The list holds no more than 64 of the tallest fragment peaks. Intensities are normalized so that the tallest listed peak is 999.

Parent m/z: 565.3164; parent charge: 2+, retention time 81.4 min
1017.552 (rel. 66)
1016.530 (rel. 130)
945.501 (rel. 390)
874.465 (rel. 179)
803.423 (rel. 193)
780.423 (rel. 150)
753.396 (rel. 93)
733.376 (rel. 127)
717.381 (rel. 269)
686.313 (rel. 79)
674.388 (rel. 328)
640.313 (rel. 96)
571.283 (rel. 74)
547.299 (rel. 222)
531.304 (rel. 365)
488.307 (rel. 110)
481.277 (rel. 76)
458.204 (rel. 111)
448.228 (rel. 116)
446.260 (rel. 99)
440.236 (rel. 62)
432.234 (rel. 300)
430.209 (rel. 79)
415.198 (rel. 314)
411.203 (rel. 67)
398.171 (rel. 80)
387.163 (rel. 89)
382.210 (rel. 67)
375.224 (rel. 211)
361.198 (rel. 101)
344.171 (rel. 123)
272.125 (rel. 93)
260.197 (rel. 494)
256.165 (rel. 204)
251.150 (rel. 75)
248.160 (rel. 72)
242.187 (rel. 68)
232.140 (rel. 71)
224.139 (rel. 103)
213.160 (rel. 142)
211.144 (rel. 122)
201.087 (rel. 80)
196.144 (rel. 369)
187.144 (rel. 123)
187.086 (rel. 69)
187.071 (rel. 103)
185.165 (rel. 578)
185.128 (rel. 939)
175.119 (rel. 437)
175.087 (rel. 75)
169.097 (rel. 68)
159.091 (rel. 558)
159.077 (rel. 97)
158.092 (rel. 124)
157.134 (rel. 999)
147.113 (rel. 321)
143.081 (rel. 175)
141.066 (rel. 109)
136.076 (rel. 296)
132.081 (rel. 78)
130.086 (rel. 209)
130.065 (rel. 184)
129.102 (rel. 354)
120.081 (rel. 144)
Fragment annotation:
129.102,y1-H2O
130.086,y1-NH3
143.081,AA internal
147.113,y1
157.134,a2
159.091,imm(W)
185.128,b2
201.087,AE internal
242.187,y2-H2O
256.165,b3
260.197,y2
272.125,AAE internal
375.224,y3
387.163,AEW internal
415.198,WLD internal
458.204,AAEW internal
488.307,y4
674.388,y5
803.423,y6
874.465,y7
945.501,y8
1016.530,y9
Top candidate: IAAAEWLDIK, 99%
Modified residues: none | Formula: C53H84N12O15 | Theoretical neutral mass: 1128.6179 Da | Matched intensity: 52% | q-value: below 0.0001 | From protein: AMP-binding enzyme family protein (BG04_4837, A0A0B6ANC5) | Residues: 202-211 | Taxon: Priestia megaterium | Measured neutral mass: 1128.618 Da | Order taken from the database: none

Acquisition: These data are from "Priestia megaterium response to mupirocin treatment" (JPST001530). The sample derives from Priestia megaterium NBRC 15308 = ATCC 14581. Sample conditions: strain: NBRC 15308 (ATCC 14581). The digestion used trypsin. Which instrument? Q Exactive.